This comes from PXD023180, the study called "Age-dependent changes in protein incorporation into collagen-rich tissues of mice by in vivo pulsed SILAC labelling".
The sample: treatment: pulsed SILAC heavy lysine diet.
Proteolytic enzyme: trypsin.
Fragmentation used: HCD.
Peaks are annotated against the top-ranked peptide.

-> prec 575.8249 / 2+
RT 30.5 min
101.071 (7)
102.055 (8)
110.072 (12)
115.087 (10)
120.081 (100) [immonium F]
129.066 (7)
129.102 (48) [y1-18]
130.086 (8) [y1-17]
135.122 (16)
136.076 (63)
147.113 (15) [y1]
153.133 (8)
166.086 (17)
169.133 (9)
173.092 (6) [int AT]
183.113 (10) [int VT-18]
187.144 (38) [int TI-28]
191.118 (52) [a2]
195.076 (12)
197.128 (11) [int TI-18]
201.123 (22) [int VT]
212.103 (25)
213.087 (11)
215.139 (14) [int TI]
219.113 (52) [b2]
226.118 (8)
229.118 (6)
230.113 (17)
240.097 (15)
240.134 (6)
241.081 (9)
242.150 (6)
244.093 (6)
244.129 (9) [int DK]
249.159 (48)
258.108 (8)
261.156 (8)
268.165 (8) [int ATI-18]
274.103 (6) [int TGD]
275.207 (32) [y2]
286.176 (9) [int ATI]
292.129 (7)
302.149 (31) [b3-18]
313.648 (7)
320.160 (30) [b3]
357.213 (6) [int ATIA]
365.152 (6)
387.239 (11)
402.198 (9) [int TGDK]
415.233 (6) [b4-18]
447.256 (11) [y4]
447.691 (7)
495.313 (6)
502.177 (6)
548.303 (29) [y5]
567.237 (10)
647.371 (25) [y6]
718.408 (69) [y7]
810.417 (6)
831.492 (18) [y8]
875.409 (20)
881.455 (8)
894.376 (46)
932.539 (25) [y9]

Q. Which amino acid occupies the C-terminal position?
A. Lysine, i.e. K.

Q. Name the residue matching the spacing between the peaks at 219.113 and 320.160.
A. That is a gap of 101.047, so it matches threonine (T) (residue mass 101.048).

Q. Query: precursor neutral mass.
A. It comes to 1149.635 Da, via (m/z − 1.00728) × 2.

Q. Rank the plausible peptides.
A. FATIAVTGDKK, probability 99%